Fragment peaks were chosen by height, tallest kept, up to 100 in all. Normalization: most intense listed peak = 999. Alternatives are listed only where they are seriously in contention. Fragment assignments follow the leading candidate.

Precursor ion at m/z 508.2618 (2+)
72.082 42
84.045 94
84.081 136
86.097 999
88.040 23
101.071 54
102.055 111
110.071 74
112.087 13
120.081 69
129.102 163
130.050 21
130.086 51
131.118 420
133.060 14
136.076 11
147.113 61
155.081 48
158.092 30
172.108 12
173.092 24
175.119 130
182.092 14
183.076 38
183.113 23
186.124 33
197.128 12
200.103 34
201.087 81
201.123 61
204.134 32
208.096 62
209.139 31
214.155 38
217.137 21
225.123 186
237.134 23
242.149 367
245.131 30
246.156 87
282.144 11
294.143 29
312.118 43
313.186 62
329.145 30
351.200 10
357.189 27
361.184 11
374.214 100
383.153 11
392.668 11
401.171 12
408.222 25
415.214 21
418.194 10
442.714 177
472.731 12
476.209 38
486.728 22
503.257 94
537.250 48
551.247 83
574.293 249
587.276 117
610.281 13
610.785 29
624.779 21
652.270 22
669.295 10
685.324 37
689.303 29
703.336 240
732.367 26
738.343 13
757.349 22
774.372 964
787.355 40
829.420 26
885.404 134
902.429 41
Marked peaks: 175.119 y1; 246.156 y2; 374.214 y3; 503.257 y4; 574.293 y5; 703.336 y6; 774.372 y7; 902.429 y8; 242.149 b2; 313.186 b3; 158.092 y1-NH3; 357.189 y3-NH3; 685.324 y6-H2O; 757.349 y7-NH3; 885.404 y8-NH3; 442.714 y8-H2O 2+; 225.123 b2-NH3; 214.155 a2; 172.108 int QA-CO; 173.092 int AE-CO; 183.076 int AE-H2O; 200.103 int QA; 201.087 int AE; 329.145 int QAE; 84.045 Imm-E-H2O; 86.097 Imm-L/I; 101.071 Imm-Q; 102.055 Imm-E; 112.087 Imm-R-NH3
Candidates: {"LQAEAEQAR": "99%"}
Precursor error: -0.4 ppm
Share of listed intensity explained: 67%
Backbone bonds with an ion: 8 of 8
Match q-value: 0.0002
Precursor neutral mass: 1014.509 Da
Order not shown by the fragments: none

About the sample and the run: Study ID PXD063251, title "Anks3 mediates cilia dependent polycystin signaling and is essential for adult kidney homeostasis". Sample from Mus musculus. Recorded for this sample: strain: Pkd1 flox/flox; Pax8rtTA; TetOCre; material: primary kidney cell culture; extract: anti-Anks3 immunoprecipitate, 75 kDa gel band. Protease: trypsin. The data come from Q Exactive Plus.